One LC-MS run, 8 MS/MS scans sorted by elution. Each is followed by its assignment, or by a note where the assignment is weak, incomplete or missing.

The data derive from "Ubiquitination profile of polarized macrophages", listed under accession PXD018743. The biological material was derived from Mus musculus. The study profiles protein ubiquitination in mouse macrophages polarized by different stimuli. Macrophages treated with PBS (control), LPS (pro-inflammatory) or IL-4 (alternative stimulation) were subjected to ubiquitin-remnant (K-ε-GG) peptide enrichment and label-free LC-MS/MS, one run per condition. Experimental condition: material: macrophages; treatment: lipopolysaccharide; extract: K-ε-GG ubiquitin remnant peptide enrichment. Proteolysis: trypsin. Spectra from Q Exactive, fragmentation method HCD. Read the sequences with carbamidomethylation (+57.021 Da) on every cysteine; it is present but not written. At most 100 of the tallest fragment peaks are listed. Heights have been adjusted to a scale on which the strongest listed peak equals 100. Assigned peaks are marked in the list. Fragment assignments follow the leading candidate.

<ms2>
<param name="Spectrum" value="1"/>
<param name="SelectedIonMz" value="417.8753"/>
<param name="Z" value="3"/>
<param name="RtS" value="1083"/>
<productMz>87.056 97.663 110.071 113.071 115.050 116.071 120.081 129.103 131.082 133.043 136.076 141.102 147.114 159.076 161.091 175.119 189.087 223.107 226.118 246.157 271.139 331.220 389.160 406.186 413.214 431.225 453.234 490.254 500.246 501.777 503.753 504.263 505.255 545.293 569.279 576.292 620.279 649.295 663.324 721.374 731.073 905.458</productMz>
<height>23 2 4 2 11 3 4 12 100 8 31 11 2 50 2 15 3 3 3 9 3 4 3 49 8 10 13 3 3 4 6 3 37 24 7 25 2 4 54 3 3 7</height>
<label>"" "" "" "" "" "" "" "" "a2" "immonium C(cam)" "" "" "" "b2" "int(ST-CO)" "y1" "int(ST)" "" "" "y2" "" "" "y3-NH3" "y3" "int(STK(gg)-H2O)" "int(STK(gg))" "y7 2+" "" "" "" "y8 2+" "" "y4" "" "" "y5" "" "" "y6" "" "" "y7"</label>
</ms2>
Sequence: SASTK(gg)SAVCAR (99%)
Calculated mass: 1250.6037 Da; Organism: Mus musculus

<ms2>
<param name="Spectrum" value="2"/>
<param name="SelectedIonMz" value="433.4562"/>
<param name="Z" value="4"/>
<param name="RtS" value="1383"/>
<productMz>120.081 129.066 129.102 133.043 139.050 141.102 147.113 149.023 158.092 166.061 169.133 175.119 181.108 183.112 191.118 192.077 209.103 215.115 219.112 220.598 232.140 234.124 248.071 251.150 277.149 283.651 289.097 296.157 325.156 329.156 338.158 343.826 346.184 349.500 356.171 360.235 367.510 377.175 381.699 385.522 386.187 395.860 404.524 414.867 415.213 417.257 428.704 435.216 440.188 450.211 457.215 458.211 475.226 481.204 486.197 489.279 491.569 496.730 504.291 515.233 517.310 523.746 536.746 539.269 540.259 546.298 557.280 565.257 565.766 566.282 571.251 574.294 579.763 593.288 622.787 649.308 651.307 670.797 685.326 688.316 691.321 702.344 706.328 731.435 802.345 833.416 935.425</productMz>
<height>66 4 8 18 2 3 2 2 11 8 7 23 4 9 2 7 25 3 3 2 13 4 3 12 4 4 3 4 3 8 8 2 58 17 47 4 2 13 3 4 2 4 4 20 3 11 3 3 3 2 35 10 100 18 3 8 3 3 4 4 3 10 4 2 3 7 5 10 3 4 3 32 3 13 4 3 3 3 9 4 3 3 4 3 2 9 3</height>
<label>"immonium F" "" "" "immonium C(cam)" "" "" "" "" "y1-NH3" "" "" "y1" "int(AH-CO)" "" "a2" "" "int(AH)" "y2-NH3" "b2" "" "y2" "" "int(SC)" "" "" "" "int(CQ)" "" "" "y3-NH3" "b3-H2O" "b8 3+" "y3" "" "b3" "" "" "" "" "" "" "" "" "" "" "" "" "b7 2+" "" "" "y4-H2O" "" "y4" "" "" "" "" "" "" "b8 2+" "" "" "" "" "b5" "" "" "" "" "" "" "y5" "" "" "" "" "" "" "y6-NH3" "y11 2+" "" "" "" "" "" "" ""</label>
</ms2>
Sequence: FAHPSK(gg)SCQVENGR (99%)
Calculated mass: 1729.7955 Da; Organism: Mus musculus

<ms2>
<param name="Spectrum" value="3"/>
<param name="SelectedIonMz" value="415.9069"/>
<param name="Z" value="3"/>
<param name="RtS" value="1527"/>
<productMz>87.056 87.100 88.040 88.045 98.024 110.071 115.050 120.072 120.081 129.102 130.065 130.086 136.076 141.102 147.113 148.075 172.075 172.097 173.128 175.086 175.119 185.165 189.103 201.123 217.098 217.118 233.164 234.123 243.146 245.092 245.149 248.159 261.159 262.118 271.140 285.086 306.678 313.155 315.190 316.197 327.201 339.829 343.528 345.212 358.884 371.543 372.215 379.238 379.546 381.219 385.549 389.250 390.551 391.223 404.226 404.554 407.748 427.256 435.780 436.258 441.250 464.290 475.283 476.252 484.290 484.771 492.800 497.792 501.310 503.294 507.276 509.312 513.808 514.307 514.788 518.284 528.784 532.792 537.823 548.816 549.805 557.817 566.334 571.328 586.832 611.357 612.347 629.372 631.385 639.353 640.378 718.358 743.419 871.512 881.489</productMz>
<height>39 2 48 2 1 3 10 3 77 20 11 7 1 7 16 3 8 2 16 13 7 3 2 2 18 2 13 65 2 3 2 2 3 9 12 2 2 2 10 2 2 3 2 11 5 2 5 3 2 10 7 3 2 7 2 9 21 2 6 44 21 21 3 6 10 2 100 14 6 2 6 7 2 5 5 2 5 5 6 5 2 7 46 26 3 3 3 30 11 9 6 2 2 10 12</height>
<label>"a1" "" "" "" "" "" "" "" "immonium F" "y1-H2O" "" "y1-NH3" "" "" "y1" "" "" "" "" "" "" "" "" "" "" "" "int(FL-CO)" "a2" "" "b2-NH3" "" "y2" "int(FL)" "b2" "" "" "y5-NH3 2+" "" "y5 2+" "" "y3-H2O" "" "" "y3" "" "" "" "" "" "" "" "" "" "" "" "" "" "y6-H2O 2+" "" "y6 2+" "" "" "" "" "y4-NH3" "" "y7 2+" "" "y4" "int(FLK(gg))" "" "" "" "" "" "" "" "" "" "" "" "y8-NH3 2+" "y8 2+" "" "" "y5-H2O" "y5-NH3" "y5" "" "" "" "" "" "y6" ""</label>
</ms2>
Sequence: NFLK(gg)QRPTK (99%)
Calculated mass: 1244.6990 Da

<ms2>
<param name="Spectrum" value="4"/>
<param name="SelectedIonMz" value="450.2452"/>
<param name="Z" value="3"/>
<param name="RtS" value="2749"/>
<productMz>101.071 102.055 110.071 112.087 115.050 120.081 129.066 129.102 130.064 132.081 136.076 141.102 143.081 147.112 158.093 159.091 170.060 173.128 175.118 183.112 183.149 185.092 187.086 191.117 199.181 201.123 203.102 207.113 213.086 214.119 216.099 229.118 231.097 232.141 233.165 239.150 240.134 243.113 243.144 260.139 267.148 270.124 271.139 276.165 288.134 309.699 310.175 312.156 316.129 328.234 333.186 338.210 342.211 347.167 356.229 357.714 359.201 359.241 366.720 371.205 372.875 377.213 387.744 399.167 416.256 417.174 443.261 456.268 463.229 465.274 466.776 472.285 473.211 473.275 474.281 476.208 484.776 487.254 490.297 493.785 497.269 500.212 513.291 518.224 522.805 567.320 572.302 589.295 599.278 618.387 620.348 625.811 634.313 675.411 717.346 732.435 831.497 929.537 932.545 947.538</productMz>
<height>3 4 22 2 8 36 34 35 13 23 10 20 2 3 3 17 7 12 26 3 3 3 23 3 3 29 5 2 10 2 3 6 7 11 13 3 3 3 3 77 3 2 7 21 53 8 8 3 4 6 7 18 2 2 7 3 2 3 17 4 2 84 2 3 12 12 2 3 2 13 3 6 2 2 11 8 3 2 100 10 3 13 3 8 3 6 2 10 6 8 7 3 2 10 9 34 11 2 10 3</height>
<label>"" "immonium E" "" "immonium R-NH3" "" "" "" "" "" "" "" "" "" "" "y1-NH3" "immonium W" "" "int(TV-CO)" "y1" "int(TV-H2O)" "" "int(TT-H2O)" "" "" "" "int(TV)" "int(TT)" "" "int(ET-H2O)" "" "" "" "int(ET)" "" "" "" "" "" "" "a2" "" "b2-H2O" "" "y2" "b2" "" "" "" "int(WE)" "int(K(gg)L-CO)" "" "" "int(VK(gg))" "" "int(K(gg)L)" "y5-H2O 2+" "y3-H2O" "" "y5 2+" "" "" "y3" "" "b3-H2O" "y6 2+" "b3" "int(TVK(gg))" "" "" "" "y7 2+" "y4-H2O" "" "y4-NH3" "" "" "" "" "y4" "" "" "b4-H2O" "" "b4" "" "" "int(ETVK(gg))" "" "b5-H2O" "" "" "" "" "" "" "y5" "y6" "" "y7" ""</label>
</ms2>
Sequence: TWETVK(gg)LTTR (99%)
Calculated mass: 1347.7147 Da; Organism: Mus musculus

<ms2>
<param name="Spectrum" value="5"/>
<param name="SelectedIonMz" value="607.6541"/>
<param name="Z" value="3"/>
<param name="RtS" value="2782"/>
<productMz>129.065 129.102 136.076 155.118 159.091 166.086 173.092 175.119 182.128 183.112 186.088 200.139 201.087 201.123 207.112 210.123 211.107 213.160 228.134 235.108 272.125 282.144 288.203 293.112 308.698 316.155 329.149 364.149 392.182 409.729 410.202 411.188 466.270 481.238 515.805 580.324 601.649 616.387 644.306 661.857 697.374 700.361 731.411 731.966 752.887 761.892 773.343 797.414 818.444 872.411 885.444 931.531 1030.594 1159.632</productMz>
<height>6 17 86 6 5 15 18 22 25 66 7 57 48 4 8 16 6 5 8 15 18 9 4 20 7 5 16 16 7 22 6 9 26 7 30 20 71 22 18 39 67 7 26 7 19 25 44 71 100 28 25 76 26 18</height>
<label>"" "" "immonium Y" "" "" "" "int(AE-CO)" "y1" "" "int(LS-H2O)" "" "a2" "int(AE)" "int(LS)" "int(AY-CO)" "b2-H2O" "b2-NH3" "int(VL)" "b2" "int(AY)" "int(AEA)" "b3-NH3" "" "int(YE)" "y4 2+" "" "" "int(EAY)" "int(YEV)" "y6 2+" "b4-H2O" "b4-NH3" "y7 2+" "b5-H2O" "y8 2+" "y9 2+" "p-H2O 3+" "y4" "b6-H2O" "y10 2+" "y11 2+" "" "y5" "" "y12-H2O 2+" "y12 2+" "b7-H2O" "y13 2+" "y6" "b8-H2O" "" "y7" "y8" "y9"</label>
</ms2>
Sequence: QVAEAYEVLSDAK(gg)KR (70%); or QVAEAYEVLSDAKK(gg)R (25%)
These differ only in where the modification sits.
Organism: Mus musculus

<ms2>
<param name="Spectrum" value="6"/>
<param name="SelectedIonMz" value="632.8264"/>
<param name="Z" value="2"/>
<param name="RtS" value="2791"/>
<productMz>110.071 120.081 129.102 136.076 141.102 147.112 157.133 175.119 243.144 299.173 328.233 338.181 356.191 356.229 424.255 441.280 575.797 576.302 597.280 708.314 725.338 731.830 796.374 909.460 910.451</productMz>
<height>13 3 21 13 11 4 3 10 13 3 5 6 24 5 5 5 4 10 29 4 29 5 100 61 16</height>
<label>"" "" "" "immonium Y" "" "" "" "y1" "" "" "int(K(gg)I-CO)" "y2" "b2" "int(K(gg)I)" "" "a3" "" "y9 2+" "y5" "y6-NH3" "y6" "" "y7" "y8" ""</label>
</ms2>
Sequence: (ac)-AK(gg)IAQGAMYR (99%)
Calculated mass: 1263.6394 Da

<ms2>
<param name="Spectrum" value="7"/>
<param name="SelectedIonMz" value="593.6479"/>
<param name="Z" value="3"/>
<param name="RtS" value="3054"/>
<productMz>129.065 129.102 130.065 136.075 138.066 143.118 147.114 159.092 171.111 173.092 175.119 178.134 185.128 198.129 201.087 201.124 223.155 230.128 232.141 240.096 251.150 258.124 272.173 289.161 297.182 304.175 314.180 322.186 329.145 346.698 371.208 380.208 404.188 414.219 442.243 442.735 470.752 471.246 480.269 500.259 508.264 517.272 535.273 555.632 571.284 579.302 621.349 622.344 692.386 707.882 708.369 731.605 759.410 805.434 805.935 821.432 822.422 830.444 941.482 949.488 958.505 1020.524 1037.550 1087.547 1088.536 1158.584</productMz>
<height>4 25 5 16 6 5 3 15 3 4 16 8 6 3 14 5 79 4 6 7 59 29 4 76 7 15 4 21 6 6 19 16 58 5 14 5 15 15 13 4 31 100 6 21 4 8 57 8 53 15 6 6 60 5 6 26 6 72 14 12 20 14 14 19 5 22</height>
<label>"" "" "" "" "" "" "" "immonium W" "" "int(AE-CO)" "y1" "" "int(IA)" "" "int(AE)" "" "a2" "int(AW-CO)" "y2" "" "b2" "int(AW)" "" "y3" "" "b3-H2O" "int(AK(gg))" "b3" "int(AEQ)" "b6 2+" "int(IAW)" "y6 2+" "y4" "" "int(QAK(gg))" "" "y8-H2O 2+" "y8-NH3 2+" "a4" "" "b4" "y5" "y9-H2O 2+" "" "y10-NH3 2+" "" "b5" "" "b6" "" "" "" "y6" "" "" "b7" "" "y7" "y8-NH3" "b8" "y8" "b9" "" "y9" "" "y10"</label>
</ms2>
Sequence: HIAWLAEQAK(gg)LDGGR (99%)
Calculated mass: 1777.9224 Da; Organism: Mus musculus

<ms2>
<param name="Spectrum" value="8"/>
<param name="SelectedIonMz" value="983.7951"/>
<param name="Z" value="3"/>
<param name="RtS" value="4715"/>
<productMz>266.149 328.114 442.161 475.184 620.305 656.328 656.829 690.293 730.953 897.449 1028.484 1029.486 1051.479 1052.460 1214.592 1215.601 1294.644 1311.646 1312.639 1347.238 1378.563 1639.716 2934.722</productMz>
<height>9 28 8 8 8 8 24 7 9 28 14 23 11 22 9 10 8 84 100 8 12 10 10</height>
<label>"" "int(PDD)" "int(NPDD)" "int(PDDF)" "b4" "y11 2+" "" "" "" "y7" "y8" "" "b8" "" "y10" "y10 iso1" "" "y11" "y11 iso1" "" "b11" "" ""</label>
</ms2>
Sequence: K(gg)TFESTENPDDFLPSVMTCVNYLK (90%)
Calculated mass: 2948.3572 Da; Organism: Mus musculus